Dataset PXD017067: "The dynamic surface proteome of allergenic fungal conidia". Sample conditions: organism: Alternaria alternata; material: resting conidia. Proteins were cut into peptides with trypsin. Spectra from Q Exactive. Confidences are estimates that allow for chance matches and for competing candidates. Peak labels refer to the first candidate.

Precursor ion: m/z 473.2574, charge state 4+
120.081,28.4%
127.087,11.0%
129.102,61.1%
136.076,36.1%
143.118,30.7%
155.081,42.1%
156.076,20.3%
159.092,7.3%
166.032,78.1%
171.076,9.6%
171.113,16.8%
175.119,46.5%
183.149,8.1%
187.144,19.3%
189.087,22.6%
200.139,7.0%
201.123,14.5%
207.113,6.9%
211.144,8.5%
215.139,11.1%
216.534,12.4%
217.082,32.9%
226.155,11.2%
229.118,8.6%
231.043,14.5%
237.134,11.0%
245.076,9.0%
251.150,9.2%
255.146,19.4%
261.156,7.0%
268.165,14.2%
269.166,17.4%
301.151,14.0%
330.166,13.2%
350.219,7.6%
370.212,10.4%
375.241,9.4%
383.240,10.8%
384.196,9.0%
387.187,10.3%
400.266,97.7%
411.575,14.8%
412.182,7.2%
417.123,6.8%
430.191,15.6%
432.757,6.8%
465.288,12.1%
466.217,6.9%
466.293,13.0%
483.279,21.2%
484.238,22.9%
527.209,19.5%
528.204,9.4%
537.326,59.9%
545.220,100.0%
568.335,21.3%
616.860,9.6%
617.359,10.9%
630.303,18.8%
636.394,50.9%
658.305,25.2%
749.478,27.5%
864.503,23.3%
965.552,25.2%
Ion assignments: y1 175.119; y3 400.266; y4 537.326; y4++ 269.166; y5 636.394; y6 749.478; y6++ 375.241; y7 864.503; y7++ 432.757; y8 965.552; y8++ 483.279; y10++ 568.335; y11++ 616.860; y11+++ 411.575; b3 301.151; b4 430.191; b5 545.220; b6 658.305; y3-NH3 383.240; b4-H2O 412.182; b5-H2O 527.209; int PG-CO 127.087; int GL-CO 143.118; int PG 155.081; int GL 171.113; int IP-CO 183.149; int LT-CO 187.144; int TD-CO 189.087; int DI-CO 201.123; int IP 211.144; int LT 215.139; int TD 217.082; int PK 226.155; int DI 229.118; int VH 237.134; int DE 245.076; int IPG 268.165; int LTD 330.166; int IVH 350.219; int GLTD 387.187; int GDED 417.123; int PGLTD 484.238; y11++ 13C 617.359
Likeliest peptide: KGDEDIPGLTDIVHPKR (0.99)
Residues whose order the peaks leave open: K1-D3, G8-L9, P15-K16